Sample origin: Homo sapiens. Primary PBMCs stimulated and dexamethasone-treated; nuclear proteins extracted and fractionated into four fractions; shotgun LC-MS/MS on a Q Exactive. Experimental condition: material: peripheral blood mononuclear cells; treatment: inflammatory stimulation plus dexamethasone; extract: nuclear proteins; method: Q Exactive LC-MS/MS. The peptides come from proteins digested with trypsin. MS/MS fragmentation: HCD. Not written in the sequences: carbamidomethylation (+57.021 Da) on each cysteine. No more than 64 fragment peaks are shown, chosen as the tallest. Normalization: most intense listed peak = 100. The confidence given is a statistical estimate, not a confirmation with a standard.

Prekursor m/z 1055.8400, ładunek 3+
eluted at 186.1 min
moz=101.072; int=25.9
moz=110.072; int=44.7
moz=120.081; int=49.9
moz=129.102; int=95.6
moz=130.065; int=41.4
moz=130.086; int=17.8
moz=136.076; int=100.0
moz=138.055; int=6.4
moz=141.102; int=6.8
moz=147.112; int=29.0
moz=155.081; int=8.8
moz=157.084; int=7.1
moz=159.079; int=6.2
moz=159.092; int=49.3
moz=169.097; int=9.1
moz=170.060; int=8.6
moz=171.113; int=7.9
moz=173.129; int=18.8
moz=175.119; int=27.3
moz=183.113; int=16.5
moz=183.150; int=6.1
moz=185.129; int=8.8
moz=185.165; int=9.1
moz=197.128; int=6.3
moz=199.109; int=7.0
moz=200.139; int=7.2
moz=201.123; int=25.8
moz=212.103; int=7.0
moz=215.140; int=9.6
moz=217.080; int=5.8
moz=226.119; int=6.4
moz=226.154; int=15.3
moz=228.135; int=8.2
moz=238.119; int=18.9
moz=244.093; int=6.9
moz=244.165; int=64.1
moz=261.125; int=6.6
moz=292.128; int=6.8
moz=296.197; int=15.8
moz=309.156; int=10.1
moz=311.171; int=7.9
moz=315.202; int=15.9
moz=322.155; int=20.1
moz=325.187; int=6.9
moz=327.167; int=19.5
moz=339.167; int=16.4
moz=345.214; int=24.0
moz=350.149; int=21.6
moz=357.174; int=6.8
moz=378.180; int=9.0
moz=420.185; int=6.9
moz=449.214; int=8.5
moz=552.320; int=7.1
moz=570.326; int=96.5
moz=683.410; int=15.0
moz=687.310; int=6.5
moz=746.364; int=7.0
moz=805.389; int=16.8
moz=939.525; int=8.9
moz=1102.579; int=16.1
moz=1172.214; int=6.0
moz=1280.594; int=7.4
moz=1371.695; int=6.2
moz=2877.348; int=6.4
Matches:
- VTISCSGSSSNIGSNYVYWYQQLPGTAPK picked at isotope +1 (85%)
Modifications: only the fixed ones
Organism: Homo sapiens
Assigned peaks:
* 147.11 = y1
* 244.17 = y2
* 315.20 = y3
* 570.33 = y6
* 683.41 = y7
* 939.53 = y9
* 1102.58 = y10
* 201.12 = b2
* 129.10 = y1-H2O
* 130.09 = y1-NH3
* 226.15 = y2-H2O
* 228.14 = y5-H2O++
* 552.32 = y6-H2O
* 183.11 = b2-H2O
* 296.20 = b3-H2O
* 687.31 = b7-H2O
* 173.13 = a2
* 141.10 = int(AP-CO)
* 155.08 = int(PG)
* 169.10 = int(AP)
* 171.11 = int(IG)
* 197.13 = int(TI-H2O)
* 215.14 = int(TI)
* 292.13 = int(YQ)
* 322.16 = int(YW-CO)
* 327.17 = int(PGTA)
* 350.15 = int(YW)
* 420.19 = int(YQQ)
* 101.07 = immonium Q
* 136.08 = immonium Y
* 159.09 = immonium W